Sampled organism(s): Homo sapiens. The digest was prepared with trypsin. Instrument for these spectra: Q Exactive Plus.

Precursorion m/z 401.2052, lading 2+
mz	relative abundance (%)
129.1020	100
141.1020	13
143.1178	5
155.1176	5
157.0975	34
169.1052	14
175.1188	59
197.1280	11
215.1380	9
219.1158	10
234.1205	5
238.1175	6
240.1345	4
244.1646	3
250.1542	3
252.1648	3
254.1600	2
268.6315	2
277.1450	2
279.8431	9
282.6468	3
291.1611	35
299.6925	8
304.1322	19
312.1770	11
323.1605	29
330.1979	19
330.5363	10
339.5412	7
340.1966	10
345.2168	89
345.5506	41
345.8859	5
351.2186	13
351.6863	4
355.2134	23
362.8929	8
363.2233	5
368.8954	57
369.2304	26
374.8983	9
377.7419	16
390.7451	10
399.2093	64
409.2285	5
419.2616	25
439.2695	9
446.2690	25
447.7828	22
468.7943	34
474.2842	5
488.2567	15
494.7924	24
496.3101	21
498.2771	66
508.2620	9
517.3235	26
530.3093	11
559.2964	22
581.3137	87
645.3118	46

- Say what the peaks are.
  y1 +R = 175.1188, y2 +H = 312.1770, y3 +S = 399.2093, y4 +V = 498.2771, y5 +M[Oxidation] = 645.3118, y5²⁺ = 323.1605, b2 +GV = 157.0975, b3 +M[Oxidation] = 304.1322, y5-CH4SO = 581.3137, y5-CH4SO²⁺ = 291.1611, b3-CH4SO = 240.1345, a2 = 129.1020

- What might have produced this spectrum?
  GVM[Oxidation]VSHR
Probability: 98%

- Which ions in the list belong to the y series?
  y1, y2, y3, y4 and y5.

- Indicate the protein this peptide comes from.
  Gamma-enolase (ENO2, P09104), residues 366 to 372 (not unique: other genes encoding it, 3).

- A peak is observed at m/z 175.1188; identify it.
  Ion y1 is the peak at m/z 175.1188: the last residue (R), charge 1+.

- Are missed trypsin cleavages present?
  No.